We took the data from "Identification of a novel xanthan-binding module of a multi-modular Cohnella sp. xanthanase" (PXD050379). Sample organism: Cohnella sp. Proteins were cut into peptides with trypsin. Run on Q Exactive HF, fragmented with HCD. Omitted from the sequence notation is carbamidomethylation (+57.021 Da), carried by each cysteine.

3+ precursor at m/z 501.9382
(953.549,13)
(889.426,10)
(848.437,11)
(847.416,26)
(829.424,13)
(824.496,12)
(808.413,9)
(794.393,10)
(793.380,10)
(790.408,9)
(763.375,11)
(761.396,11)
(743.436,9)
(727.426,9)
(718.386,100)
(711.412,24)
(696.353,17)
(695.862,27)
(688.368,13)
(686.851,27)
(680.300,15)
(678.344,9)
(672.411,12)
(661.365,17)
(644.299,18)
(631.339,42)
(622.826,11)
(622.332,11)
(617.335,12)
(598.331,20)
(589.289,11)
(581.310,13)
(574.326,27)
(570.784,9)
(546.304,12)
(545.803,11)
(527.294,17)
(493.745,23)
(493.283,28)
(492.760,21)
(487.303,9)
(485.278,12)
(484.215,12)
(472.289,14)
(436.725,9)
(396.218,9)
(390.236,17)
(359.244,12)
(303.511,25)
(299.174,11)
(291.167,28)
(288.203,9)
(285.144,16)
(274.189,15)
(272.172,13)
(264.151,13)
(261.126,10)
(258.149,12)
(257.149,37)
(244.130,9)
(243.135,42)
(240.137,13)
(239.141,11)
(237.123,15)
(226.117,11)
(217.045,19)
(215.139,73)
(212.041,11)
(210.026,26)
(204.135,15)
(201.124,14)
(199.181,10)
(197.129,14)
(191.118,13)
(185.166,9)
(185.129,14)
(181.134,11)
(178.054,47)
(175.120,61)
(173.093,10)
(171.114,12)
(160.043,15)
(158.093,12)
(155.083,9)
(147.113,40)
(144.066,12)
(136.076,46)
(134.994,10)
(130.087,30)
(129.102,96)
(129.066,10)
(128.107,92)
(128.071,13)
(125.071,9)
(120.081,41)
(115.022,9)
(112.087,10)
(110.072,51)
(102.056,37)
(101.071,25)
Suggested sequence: LENGHEILAHVSGK
Confidence: 99%
Theoretical neutral mass: 1502.7841 Da | Cleavages seen: 12 of 13 | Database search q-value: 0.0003 | From protein: Translation initiation factor IF-1 (infA, A0ABT6T9C3) | Precursor neutral mass: 1502.793 Da | Stretches of unproven order: N3-G4
Assigned peaks: 147.113 [y1], 204.135 [y2], 291.167 [y3], 390.236 [y4], 527.294 [y5], 264.151 [y5^2], 598.331 [y6], 711.412 [y7], 824.496 [y8], 953.549 [y9], 545.803 [y10^2], 631.339 [y12^2], 695.862 [y13^2], 243.135 [b2], 680.300 [b6], 793.380 [b7], 129.102 [y1-18], 130.087 [y1-17], 581.310 [y6-17], 622.332 [y12-18^2], 622.826 [y12-17^2], 686.851 [y13-18^2], 215.139 [a2], 226.117 [int VSG-18], 244.130 [int VSG], 102.056 [imm. E], 110.072 [imm. H], 546.304 [y10^2+i]